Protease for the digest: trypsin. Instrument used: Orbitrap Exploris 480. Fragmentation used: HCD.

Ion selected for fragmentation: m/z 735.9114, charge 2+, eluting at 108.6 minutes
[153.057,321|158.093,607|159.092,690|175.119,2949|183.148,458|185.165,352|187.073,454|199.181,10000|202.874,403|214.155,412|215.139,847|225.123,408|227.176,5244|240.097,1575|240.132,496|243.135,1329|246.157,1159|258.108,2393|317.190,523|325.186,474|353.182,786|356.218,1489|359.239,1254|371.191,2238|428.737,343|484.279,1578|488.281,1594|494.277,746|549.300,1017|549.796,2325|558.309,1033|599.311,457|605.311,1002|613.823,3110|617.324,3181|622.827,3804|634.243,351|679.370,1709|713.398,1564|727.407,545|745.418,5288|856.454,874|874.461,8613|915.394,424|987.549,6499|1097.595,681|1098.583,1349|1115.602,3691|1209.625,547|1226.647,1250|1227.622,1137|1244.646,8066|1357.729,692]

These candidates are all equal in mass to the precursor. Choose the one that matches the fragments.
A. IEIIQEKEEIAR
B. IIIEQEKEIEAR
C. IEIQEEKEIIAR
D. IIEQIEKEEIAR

IIEQIEKEEIAR (D).

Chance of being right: 99%
Labelled peaks:
- y1-NH3, 158.093
- y1, 175.119
- a2, 199.181
- int IE-CO, 215.139
- int IE-H2O, 225.123
- b2, 227.176
- int EQ-H2O, 240.097
- int IE, 243.135
- y2, 246.157
- int EQ, 258.108
- int IEQ-H2O, 353.182
- b3, 356.218
- y3, 359.239
- int IEQ, 371.191
- b4, 484.279
- y4, 488.281
- y8^2, 494.277
- y9-H2O^2, 549.300
- y9-NH3^2, 549.796
- y9^2, 558.309
- y5-H2O, 599.311
- y10-H2O^2, 613.823
- y5, 617.324
- y10^2, 622.827
- y11^2, 679.370
- p-NH3^2, 727.407
- y6, 745.418
- y7-H2O, 856.454
- y7, 874.461
- y8, 987.549
- y9-H2O, 1097.595
- y9-NH3, 1098.583
- y9, 1115.602
- y10-H2O, 1226.647
- y10-NH3, 1227.622
- y10, 1244.646
- y11, 1357.729